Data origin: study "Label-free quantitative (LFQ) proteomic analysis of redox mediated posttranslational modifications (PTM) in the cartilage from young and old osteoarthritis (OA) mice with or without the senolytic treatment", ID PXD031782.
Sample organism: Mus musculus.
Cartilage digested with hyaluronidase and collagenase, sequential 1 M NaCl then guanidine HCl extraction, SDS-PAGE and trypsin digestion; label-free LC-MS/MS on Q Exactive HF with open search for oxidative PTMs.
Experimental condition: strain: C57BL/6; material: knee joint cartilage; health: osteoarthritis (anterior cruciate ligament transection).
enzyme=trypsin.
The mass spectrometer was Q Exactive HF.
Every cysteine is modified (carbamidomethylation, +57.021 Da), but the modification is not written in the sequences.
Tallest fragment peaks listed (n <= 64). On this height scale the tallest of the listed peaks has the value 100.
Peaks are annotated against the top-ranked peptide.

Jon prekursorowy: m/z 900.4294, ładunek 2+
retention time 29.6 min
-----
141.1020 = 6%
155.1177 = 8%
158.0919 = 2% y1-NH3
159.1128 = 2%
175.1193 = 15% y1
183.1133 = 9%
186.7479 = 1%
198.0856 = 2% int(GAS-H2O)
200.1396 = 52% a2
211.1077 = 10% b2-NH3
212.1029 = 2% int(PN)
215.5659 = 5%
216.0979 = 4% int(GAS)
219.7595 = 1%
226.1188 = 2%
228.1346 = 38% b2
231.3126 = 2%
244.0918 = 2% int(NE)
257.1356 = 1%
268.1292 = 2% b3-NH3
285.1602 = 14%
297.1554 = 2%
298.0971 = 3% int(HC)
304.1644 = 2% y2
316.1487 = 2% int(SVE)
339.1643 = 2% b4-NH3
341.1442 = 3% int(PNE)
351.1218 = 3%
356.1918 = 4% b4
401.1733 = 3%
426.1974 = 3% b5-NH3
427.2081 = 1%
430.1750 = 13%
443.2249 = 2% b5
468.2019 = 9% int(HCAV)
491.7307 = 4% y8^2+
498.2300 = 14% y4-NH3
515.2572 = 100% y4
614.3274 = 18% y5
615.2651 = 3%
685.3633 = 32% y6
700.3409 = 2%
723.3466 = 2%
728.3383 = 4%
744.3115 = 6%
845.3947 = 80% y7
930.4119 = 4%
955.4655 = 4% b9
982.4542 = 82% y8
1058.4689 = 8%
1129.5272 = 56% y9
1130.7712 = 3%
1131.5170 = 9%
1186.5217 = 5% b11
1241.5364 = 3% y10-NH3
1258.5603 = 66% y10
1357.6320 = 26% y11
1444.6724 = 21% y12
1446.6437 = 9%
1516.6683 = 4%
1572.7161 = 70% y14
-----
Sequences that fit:
1. NIGASVEFHCAVPNER, probability 99%
Mass error: +1.2 ppm; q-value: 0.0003; Source protein: Basement membrane-specific heparan sulfate proteoglycan core protein (Hspg2, Q05793); Taxon: Mus musculus; Residues the ladder does not order: N1-I2, G3-A4, P13-N14